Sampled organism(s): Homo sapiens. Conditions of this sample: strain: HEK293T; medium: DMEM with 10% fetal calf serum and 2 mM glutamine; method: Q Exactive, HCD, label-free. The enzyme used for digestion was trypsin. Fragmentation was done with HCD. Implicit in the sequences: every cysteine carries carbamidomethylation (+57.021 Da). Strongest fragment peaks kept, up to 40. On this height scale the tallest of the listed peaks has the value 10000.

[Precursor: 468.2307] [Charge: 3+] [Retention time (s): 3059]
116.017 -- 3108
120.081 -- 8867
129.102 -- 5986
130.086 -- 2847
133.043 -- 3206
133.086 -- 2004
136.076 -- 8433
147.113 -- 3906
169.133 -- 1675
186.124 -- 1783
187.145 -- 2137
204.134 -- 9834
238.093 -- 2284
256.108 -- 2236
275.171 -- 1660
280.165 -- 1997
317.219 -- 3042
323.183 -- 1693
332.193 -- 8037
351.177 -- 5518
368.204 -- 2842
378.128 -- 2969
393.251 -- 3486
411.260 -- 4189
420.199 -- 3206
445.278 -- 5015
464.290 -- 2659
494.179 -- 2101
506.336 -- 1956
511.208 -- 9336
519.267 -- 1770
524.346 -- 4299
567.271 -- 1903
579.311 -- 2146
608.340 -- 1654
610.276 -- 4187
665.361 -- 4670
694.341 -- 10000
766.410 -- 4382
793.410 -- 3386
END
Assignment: [Carbamyl]-HGICVVDDFLGK (confidence 99%)
Modified residues: carbamylation on the N-terminus
Chemical formula: C61H95N17O19S
Theoretical neutral mass: 1401.6711 Da
Precursor mass error: -0.6 ppm
Bonds covered: 10 of 11
From protein: Egl nine homolog 1 (EGLN1, Q9GZT9)
Position in protein: 205-216
Species: Homo sapiens
Observed mass: 1401.670 Da
Order not shown by the fragments: H1-G2
Peaks accounted for: 120.081 [imm. F], 129.102 [y1-H2O+], 130.086 [y1-NH3+], 133.043 [imm. C(cam)], 147.113 [y1+], 186.124 [y2-H2O+], 204.134 [y2+], 238.093 [b2+], 256.108 [b4++], 317.219 [y3+], 323.183 [a3+], 351.177 [b3+], 378.128 [int(DDF)], 464.290 [y4+], 511.208 [b4+], 579.311 [y5+], 610.276 [b5+], 694.341 [y6+], 793.410 [y7+]